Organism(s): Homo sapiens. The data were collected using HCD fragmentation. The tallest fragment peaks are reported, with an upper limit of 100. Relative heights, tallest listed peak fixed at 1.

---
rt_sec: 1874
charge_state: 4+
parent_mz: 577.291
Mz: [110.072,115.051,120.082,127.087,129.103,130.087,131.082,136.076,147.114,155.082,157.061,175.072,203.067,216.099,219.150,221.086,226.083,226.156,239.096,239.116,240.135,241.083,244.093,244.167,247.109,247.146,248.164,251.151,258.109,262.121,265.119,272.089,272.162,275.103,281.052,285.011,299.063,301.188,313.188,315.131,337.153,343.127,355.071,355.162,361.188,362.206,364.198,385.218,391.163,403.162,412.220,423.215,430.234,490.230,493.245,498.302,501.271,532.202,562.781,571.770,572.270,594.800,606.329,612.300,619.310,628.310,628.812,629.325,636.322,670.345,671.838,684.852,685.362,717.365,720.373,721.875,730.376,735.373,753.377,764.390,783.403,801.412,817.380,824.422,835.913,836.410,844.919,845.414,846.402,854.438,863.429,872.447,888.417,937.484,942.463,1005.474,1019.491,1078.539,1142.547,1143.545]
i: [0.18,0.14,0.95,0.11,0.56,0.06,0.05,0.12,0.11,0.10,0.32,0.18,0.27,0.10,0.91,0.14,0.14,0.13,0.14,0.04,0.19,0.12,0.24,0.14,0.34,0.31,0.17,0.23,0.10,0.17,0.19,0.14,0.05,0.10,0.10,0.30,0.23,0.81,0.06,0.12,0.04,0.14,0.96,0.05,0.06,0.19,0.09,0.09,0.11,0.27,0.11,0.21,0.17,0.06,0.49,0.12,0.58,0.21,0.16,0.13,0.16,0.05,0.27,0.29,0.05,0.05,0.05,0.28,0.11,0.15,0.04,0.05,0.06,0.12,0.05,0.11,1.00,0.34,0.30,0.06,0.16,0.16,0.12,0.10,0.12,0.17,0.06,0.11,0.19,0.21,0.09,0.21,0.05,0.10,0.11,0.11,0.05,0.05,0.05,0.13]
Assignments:
y1 +K: 147.114
y2 +P: 244.167
y3 +G: 301.188
y4 +E: 430.234
y5 +A: 501.271
y6 +Q: 629.325
y7 +T: 730.376
y8 +A: 801.412
y9 +A: 872.447
y10 +M[+15.9949]: 1019.491
y16++: 844.919
b2 +VF: 247.146
b3 +N: 361.188
b4 +E: 490.230
b10++: 594.800
b13++ +VM[+15.9949]A: 753.377
y1-H2O: 129.103
y1-NH3: 130.087
y2-H2O: 226.156
y4-H2O: 412.220
y6-NH3: 612.300
y8-H2O: 783.403
y9-H2O: 854.438
y16-H2O++: 835.913
y16-NH3++: 836.410
a2: 219.150
internal AEG: 258.109
internal KPS: 313.188
internal AEGP: 355.162
internal FNE: 391.163
internal PSKEEV: 670.345
F immonium: 120.082
y16++ isotope: 845.414
First choice: VFNEKPSKEEVM[+15.9949]AATQAEGPK
Est. probability: 0.99
Modifications: oxidation on M12
Calculated monoisotopic mass: 2305.1260 Da
Explained intensity: 45%
Bond coverage: 15 of 20
Protein match: Peptidylprolyl isomerase domain and WD repeat-containing protein 1 (PPWD1, Q96BP3)
Species: Homo sapiens
Residues the ladder does not order: V1-F2, P6-E10